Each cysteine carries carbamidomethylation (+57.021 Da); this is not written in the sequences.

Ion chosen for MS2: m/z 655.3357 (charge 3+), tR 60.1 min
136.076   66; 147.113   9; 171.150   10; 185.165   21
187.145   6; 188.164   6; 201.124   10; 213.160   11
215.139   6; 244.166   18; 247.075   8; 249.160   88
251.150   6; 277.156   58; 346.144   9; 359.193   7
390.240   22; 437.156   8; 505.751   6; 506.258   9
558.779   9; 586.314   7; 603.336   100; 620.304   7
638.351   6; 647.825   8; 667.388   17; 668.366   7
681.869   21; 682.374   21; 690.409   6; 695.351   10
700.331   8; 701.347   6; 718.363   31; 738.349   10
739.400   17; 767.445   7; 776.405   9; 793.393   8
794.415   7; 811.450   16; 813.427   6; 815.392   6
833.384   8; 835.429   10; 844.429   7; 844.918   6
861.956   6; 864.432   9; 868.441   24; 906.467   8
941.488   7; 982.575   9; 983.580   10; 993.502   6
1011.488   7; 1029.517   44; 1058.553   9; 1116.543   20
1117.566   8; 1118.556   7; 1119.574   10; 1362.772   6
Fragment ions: 147.113: y1 +K, 603.336: y4 +HRY, 718.363: y5 +N(deam), 833.384: y6 +D, 1029.517: y8 +PV, 1116.543: y9 +S, 558.779: y9(2+), 738.349: y12(2+) +MDI, 844.429: y14(2+) +LV, 277.156: b2 +YI, 390.240: b3 +L, 586.314: y4-17, 701.347: y5-17, 815.392: y6-18, 1011.488: y8-18, 506.258: y8-18(2+), 835.429: y14-18(2+), 249.160: a2, 185.165: internal-LV-28, 201.124: internal-IS, 213.160: internal-LV, 247.075: internal-MD, 346.144: internal-VMD, 136.076: Imm-Y
Assignment: YILVMDISPVDN(deam)HRYK
Match probability: 99%
Alternative assignments: -
Modifications: deamidation on N12; Formula: C89H138N22O26S; Theoretical neutral mass: 1962.9873 Da; Mass error: -1.0 ppm; Cleavages seen: 9 of 15; Protein match: MAX gene-associated protein (MGA, Q8IWI9); Position in protein: 121-136

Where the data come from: The sample material stems from Homo sapiens. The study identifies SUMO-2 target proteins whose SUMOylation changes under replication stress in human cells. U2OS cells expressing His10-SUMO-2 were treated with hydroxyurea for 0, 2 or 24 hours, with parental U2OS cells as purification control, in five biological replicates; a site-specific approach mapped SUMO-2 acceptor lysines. Sample conditions: strain: U2OS; treatment: hydroxyurea; time: 24 h; extract: His10-SUMO-2 conjugate purification (denaturing). Digestion enzyme: trypsin. The technique used to fragment the peptides was HCD.